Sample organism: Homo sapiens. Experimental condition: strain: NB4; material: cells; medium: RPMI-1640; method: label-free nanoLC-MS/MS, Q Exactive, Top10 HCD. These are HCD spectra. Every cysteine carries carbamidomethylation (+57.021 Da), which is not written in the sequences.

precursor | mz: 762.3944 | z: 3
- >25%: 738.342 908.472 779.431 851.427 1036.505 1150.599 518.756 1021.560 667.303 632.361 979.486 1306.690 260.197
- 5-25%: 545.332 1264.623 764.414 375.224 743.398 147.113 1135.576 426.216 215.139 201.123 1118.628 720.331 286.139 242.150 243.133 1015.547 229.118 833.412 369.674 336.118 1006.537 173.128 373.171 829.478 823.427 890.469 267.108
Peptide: HETLGEALQGVELEFSGLDIK (0.99)
Calculated mass: 2284.1587 Da; Explained intensity: 89%; From protein: Transmembrane 9 superfamily member 3 (TM9SF3, Q9HD45); Location: 77-97; Neutral mass: 2284.161 Da; Stretches of unproven order: H1-E2, T3-E6, G17-L18
Fragment ions:
* 738.34 = b7
* 908.47 = y8
* 779.43 = y7
* 851.43 = b8
* 1036.51 = b10
* 1150.60 = y10
* 518.76 = b10^2
* 1021.56 = y9
* 667.30 = b6
* 632.36 = y6
* 979.49 = b9
* 1306.69 = y12
* 260.20 = y2
* 545.33 = y5
* 1264.62 = b12
* 375.22 = y3
* 147.11 = y1
* 1135.58 = b11
* 426.22 = b8^2
* 215.14 = internal TL
* 201.12 = internal VE-CO
* 720.33 = b7-H2O
* 286.14 = internal GVE
* 242.15 = internal LQ
* 243.13 = internal EL
* 229.12 = internal VE
* 833.41 = b8-H2O
* 369.67 = b7^2
* 373.17 = internal SGLD
* 823.43 = a8
* 890.47 = y8-H2O
* 267.11 = b2